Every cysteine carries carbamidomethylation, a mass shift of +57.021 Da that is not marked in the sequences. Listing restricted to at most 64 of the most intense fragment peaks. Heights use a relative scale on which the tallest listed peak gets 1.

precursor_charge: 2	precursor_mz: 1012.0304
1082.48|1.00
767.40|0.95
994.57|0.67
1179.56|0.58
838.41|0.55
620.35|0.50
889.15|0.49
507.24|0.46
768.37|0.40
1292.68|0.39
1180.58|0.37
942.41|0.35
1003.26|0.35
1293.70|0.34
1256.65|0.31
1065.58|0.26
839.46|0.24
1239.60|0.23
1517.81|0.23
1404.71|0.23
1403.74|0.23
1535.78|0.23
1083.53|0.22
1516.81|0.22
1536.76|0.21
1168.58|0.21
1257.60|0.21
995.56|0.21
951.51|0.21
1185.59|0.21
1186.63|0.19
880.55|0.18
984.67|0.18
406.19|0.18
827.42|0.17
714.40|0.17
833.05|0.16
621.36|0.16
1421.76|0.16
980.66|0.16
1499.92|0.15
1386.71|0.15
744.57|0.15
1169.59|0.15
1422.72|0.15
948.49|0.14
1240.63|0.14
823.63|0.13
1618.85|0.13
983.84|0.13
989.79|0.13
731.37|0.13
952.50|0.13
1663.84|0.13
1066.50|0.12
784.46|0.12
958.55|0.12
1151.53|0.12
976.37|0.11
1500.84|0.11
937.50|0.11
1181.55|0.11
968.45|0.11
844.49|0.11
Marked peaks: 406.19: y4 | 507.24: y5 | 620.35: y6 | 767.40: y7 | 838.41: y8 | 951.51: y9 | 1065.58: y10 | 1179.56: y11 | 1292.68: y12 | 1421.76: y13 | 1535.78: y14 | 1663.84: y15 | 889.15: y16++ | 731.37: b6 | 844.49: b7 | 958.55: b8 | 1185.59: b10 | 1256.65: b11 | 1403.74: b12 | 1516.81: b13 | 1404.71: y13-NH3 | 714.40: b6-NH3 | 827.42: b7-NH3 | 1168.58: b10-NH3 | 1239.60: b11-NH3 | 1386.71: b12-NH3 | 1003.26: p-H2O++ | 621.36: y6 isotope | 768.37: y7 isotope | 839.46: y8 isotope | 952.50: y9 isotope | 1066.50: y10 isotope | 1169.59: b10-NH3 isotope | 1180.58: y11 isotope | 1186.63: b10 isotope | 1240.63: b11-NH3 isotope | 1257.60: b11 isotope | 1293.70: y12 isotope | 1422.72: y13 isotope | 1536.76: y14 isotope
Proposed sequence: FVIQNEINNLAFLTGDSK [99%]
Error: +2.0 ppm; Intensity explained: 68%; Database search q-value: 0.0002; Precursor neutral mass: 2022.046 Da; Specificity: one end was not made by the enzyme; Order taken from the database: F1-V2, G15-K18

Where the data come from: Instrument = Orbitrap Fusion ETD; fragmentation = CID. Fragment m/z values are accurate only to about 0.5. Source: synthetic peptides.